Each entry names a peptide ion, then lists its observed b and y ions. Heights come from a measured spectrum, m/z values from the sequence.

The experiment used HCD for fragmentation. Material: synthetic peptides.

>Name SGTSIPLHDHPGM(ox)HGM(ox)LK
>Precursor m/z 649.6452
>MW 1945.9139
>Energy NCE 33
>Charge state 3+
m/z  Relative intensity  annotation
1039.4812  105  y9
902.4222  348  y8
851.4136  121  y15^2
807.8976  175  y14^2
805.3695  100  y7
751.3556  1000  y13^2
742.3410  110  b14^2
702.8292  143  y12^2
646.2872  240  y11^2
600.2938  402  b12^2
451.7148  289  y8^2
333.1405  186  b4
246.1084  212  b3
147.1128  122  y1
145.0608  166  b2

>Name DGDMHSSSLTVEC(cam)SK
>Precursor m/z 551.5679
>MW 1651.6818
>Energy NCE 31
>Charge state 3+
m/z  Relative intensity  annotation
1097.5143  18  y10
1031.4098  10  b10
923.4503  40  y8
836.4182  45  y7
817.2781  153  b8
769.3347  55  y14^2
730.2461  98  b7
723.3342  443  y6
643.2141  35  b6
622.2865  491  y5
556.1820  184  b5
549.2608  35  y10^2
523.2181  398  y4
516.2086  467  b10^2
465.6847  49  b9^2
394.1755  458  y3
362.1707  153  y6^2
311.6469  35  y5^2
288.0826  94  b3
278.5946  47  b5^2
234.1448  226  y2
173.0557  104  b2
147.1128  1000  y1

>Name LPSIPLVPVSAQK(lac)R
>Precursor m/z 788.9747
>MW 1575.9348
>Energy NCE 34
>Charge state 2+
m/z  Relative intensity  annotation
1166.6892  853  y10
956.5524  75  y8
857.4839  1000  y7
661.3628  30  y5
535.3218  37  y9^2
429.2456  29  y7^2
411.2602  149  b4
298.1761  745  b3
211.1441  602  b2
175.1190  413  y1

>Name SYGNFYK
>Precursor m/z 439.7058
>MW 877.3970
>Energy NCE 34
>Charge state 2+
m/z  Relative intensity  annotation
791.3723  79  y6
628.3090  1000  y5
571.2875  66  y4
457.2445  258  y3
396.1898  58  y6^2
310.1761  607  y2
308.1241  19  b3
251.1026  94  b2
147.1128  312  y1

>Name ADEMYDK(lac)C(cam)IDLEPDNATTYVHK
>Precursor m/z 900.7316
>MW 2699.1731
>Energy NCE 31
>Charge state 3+
m/z  Relative intensity  annotation
1502.7122  132  y13
1387.6852  64  y12
1274.6012  108  y11
1209.0116  9  b20^2
1145.5586  859  y10
1048.5059  185  y9
988.4751  42  y16^2
933.4789  244  y8
925.3608  157  b7
888.4171  31  y15^2
819.4359  25  y7
748.3988  175  y6
725.2447  8  b6
647.3511  31  y5
573.2829  491  y10^2
546.3035  133  y4
447.1544  144  b4
410.2216  134  y7^2
383.2401  173  y3
316.1139  1000  b3
284.1717  693  y2
187.0713  442  b2
147.1128  277  y1

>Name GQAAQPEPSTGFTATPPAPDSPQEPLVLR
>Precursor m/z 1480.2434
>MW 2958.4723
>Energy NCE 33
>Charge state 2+
m/z  Relative intensity  annotation
1515.8165  1000  y14
1250.6740  480  y11
1038.5942  836  y9
951.5622  204  y8
758.4119  183  y14^2
597.4083  455  y5
328.1616  352  b4
257.1244  323  b3
186.0873  292  b2
175.1190  335  y1